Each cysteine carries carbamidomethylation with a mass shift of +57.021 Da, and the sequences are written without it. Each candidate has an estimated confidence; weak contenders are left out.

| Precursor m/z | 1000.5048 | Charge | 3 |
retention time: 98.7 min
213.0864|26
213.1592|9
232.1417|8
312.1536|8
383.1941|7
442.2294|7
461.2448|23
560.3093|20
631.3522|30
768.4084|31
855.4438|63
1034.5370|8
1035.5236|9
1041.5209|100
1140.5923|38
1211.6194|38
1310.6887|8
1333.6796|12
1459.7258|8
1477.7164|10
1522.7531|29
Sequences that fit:
- LVGGDAAALHEALDGSPDVAVWSHAVTGAGR | very strong
Formula: C130H203N39O43 | Calculated monoisotopic mass: 2998.4897 Da | Mass error: +1.0 ppm | Bonds covered: 15 of 30 | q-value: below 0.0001 | Residues the ladder does not order: L1-V2, G3-D5, A6-E11, A12-D14, G15-S16, P17-D18, T27-A29, G30-R31
What each peak is: int(PD) (213.0864) | b2 (213.1592) | y2 (232.1417) | int(PDV) (312.1536) | int(PDVA) (383.1941) | b5 (442.2294) | y5 (461.2448) | y6 (560.3093) | y7 (631.3522) | y8 (768.4084) | y9 (855.4438) | b11 (1034.5370) | y10 (1041.5209) | y11 (1140.5923) | y12 (1211.6194) | y13 (1310.6887) | b14 (1333.6796) | b16-H2O (1459.7258) | b16 (1477.7164) | y15 (1522.7531)

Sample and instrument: Biological source: Microbacterium sp. Experimental condition: strain: Viu2A. The proteins had been digested by trypsin. Run on Q Exactive HF.